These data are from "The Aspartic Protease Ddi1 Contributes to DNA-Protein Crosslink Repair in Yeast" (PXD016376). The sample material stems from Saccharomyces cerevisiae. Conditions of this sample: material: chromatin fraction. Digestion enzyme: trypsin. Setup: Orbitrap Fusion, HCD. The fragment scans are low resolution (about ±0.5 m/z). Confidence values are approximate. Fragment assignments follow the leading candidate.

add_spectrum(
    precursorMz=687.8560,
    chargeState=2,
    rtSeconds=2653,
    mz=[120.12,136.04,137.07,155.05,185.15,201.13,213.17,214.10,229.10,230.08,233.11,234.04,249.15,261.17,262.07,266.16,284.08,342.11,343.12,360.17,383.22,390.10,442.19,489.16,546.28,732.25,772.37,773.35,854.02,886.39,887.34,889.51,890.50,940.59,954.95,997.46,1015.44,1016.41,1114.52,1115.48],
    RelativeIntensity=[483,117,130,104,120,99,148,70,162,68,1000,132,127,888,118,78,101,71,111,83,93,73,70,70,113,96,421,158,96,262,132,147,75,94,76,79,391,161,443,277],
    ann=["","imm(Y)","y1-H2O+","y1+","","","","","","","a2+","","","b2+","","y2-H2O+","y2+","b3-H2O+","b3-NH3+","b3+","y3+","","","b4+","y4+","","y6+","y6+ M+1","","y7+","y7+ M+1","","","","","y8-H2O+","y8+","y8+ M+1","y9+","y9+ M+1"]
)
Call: FLVENPEYVEK(+8)
Posterior probability: 0.99
Mods: a heavy SILAC label on K11
Elemental formula: C58[13C]6H95N11[15N]2O20
Calculated monoisotopic mass: 1373.6958 Da
Matched intensity: 70%
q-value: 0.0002
Protein match: Trehalose synthase complex regulatory subunit TSL1 (TSL1, P38427)
Taxon: Saccharomyces cerevisiae